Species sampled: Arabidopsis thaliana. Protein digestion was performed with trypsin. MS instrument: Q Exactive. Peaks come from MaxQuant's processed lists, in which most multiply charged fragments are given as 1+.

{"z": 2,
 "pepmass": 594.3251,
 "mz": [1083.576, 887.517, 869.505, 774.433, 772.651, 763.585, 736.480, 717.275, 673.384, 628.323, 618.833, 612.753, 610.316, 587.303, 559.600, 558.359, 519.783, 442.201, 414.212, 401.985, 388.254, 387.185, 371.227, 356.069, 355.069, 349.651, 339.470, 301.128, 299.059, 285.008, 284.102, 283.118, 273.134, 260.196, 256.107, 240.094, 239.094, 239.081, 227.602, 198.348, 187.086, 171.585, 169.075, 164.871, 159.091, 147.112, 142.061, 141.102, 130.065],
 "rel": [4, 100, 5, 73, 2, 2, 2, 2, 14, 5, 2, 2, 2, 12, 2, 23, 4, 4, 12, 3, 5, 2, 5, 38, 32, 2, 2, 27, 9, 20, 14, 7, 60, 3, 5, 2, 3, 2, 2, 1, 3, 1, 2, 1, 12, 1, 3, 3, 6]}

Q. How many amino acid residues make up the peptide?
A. 10 residues.

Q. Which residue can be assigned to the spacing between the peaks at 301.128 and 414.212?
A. A difference of 113.084 is observed; it matches leucine or isoleucine (L/I), residue mass 113.084.

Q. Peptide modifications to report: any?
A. No, none to report.

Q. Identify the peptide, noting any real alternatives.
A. NWLTDGIQIK [confident, 99%]

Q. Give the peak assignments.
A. 887.517 [y8] | 774.433 [y7] | 273.134 [a2] | 301.128 [b2] | 558.359 [y5] | 673.384 [y6] | 284.102 [b2-NH3] | 159.091 [imm W] | 414.212 [b3] | 283.118 [b2-H2O] | 388.254 [y3] | 371.227 [y3-NH3] | 869.505 [y8-H2O] | 260.196 [y2] | 387.185 [LTDG internal] | 147.112 [y1]

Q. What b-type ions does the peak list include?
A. b2 and b3.

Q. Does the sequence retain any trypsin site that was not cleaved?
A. No.

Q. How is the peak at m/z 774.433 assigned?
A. Assignment for m/z 774.433: y7, i.e. the last 7 residues (TDGIQIK), charge 1+.

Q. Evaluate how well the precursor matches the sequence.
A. Taking 594.3246 as the calculated m/z, the error equals +0.9 ppm.